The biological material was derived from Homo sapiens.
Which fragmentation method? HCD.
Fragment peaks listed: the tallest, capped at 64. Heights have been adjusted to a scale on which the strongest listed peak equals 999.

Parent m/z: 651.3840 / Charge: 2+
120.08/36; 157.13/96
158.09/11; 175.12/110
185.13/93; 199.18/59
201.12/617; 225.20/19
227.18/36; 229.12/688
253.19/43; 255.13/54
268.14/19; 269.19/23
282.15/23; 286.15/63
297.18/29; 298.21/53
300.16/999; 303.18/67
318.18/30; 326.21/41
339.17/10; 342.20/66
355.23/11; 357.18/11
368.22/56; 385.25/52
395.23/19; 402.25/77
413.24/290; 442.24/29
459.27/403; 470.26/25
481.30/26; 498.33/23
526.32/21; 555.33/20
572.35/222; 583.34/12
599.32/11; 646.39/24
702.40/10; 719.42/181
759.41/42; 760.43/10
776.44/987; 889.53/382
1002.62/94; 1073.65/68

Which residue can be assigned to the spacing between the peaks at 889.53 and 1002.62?
The peaks are 113.09 apart, matching leucine or isoleucine (L/I) with residue mass 113.08.

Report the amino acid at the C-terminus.
The residue is arginine (R).

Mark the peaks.
imm F (120.08), IA-28 internal (157.13), y1-17 (158.09), y1 (175.12), IA internal (185.13), LL-28 internal (199.18), a2 (201.12), LL internal (227.18), b2 (229.12), b3-18 (282.15), y2-17 (286.15), IAL internal (298.21), b3 (300.16), y2 (303.18), LGF internal (318.18), ALLG internal (355.23), a4 (385.25), b4-18 (395.23), y3 (402.25), b4 (413.24), y4-17 (442.24), y4 (459.27), a5 (498.33), b5 (526.32), y5-17 (555.33), y5 (572.35), b6 (583.34), y6-17 (702.40), y6 (719.42), y7-17 (759.41), y7 (776.44), y8 (889.53), y9 (1002.62), y10 (1073.65)

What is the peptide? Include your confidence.
DIALLGFLGVQR (99%)

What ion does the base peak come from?
The ion at m/z 300.16 is b3, corresponding to the first 3 residues (DIA), charge 1+.

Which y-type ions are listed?
y1, y2, y3, y4, y5, y6, y7, y8, y9 and y10.

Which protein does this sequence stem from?
Alsin (ALS2, Q96Q42), residues 1516 to 1527.

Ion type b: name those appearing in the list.
b2, b3, b4, b5 and b6.